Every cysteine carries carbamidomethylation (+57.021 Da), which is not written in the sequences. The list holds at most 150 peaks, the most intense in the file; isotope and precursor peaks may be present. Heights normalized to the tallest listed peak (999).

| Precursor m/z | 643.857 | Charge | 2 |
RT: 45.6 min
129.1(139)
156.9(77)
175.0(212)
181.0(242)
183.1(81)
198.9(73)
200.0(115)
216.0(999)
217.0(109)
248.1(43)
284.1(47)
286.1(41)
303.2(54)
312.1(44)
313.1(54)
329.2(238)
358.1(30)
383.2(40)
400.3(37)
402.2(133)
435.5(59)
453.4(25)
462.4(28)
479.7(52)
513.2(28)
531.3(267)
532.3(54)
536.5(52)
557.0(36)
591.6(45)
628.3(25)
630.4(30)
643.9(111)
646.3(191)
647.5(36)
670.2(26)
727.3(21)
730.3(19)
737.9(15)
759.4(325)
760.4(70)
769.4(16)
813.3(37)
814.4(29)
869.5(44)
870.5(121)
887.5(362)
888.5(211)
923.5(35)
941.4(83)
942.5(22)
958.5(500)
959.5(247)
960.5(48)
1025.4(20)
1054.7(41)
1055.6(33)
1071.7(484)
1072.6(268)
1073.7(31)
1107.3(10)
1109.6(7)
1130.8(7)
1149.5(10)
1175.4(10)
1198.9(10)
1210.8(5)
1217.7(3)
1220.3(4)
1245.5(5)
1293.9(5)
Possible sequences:
#1 SQLAQLDEVKR (99%)
PTMs: none | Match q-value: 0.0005 | Protein match: Programmed cell death 6-interacting protein (pdcd6ip, A0A8M2B6D5) | Taxon: Danio rerio | Residues whose order the peaks leave open: S1-Q2
Annotated peaks:
- b2, 216.0
- y8, 958.5
- y9, 1071.7
- y7, 887.5
- y6, 759.4
- y9 isotope, 1072.6
- y4, 531.3
- y8 isotope, 959.5
- b3, 329.2
- y1, 175.0
- y7 isotope, 888.5
- y5, 646.3
- y3, 402.2
- y7-NH3, 870.5
- y8-NH3, 941.4
- b2-NH3, 198.9
- y6 isotope, 760.4
- y4 isotope, 532.3
- y2, 303.2
- y8²⁺, 479.7
- y7-H2O, 869.5
- b3-NH3, 312.1
- y2-NH3, 286.1
- b4-NH3, 383.2
- b4, 400.3
- y4-H2O, 513.2
- y5-H2O, 628.3
- y8-NH3 isotope, 942.5

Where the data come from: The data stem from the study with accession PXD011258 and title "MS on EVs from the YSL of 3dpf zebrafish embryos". Sample: Danio rerio. The study characterises extracellular vesicles (exosomes) in zebrafish using CD63-pHluorin as a marker. EVs from cultured zebrafish fibroblasts were profiled first. Then EVs from dissociated 3 dpf embryos expressing CD63-pHluorin in the yolk syncytial layer were enriched by GFP-trap and compared with a background pull-down from non-expressing control embryos. Cleaved with trypsin. Fragmentation was carried out by HCD, with LTQ Orbitrap as the instrument. MS2 resolution: low (0.5 m/z tolerance).